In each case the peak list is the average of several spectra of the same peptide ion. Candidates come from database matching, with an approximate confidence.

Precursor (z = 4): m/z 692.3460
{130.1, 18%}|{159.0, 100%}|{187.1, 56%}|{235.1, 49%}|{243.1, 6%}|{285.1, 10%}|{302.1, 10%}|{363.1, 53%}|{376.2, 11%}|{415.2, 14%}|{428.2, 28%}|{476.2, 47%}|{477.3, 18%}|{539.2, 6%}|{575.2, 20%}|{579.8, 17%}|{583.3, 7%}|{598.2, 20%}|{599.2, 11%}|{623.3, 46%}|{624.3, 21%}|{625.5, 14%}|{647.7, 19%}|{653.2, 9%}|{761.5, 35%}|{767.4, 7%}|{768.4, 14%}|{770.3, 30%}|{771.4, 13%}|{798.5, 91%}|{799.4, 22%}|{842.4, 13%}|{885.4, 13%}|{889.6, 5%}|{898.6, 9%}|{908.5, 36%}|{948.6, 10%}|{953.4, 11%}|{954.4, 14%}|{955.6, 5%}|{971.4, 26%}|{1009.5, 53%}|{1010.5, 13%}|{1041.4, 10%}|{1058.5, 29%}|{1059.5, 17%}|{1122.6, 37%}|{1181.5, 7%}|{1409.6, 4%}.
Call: SVTLHDDGKVELWDLSSNFFLSEK, 0.99
Modifications: none
Elemental formula: C125H188N30O41
Calculated monoisotopic mass: 2765.3548 Da
Labelled peaks:
130.1  y1-NH3
159.0  immonium W
187.1  b2
363.1  y3
476.2  y4
623.3  y5
624.3  y5 isotope
647.7  b12++
653.2  b6
768.4  b7
770.3  y6
771.4  y6 isotope
798.5  b14++
889.6  b16-H2O++
898.6  b16++ or y15-H2O++
953.4  b9
954.4  y8-NH3
955.6  y8-NH3 isotope
971.4  y8
1041.4  y9-NH3
1058.5  y9
1059.5  y9 isotope
1181.5  b11

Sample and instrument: The origin of the sample is Zea mays. Fragmentation type: HCD. MS2 resolution: low (0.5 m/z tolerance).